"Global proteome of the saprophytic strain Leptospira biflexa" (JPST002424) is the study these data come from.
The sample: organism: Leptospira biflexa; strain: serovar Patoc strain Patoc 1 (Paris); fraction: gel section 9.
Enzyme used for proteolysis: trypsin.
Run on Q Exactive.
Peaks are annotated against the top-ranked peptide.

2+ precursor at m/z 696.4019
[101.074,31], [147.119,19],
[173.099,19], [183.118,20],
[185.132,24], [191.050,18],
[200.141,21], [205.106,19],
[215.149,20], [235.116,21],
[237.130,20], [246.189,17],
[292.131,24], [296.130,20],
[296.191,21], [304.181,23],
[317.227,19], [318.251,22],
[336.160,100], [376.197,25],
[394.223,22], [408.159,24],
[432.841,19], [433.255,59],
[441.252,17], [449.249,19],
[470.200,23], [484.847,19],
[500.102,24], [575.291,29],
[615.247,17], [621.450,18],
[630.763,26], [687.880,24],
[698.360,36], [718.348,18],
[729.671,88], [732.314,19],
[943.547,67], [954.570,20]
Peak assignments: 147.119: y1; 235.116: b2; 246.189: y2; 317.227: y3; 336.160: b3; 449.249: b4; 687.880: precursor-NH3++; 732.314: b7-H2O; 943.547: y9
Best candidate: YATLGDEIIVAVK (90%)
Calculated monoisotopic mass: 1390.7708 Da | Mass error: +13.3 ppm | Neutral mass: 1390.789 Da | Order not shown by the fragments: Y1-A2, G5-V10